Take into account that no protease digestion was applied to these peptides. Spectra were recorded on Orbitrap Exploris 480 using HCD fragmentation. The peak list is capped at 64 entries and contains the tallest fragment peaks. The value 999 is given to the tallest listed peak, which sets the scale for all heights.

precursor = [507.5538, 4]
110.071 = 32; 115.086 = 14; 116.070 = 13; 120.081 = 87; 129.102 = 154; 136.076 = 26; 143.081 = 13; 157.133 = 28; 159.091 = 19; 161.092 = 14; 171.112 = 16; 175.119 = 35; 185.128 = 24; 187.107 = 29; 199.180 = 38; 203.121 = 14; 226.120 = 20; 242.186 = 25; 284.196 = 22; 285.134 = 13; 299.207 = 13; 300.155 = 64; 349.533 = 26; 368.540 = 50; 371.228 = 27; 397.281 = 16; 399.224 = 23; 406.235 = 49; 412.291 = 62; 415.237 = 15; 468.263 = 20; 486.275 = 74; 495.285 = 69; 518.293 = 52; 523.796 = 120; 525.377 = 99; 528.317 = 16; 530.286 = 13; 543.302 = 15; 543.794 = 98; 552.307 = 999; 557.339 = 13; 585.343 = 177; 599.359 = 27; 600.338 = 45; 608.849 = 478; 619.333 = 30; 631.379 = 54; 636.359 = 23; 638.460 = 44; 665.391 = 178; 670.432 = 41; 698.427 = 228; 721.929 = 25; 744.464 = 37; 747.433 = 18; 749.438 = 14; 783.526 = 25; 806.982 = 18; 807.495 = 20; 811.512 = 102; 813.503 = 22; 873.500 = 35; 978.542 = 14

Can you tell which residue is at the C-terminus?
It is arginine (R).

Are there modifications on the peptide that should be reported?
Yes; acetylation on the N-terminus.

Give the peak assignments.
  120.08 imm(F)
  171.11 internal AV
  175.12 y1+
  226.12 internal PQ
  242.19 internal LK
  284.20 internal AVI
  299.21 internal KAV
  349.53 y9+++
  368.54 y10+++
  397.28 internal AVIL
  406.24 y11+++
  412.29 internal LKAV
  415.24 b3+
  468.26 b4-H2O+
  486.28 b4+
  495.29 y8++
  523.80 y9++
  543.30 y10-H2O++
  543.79 y10-NH3++
  552.31 y10++
  585.34 b5+
  600.34 y11-NH3++
  608.85 y11++
  619.33 y5-NH3+
  636.36 y5+
  665.39 y12++
  670.43 a6+
  698.43 b6+
  721.93 y13++
  747.43 y6-NH3+
  806.98 y15++
  811.51 b7+

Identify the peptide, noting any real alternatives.
[Acetyl]-MLKAVILIGGPQKGTRFR, confident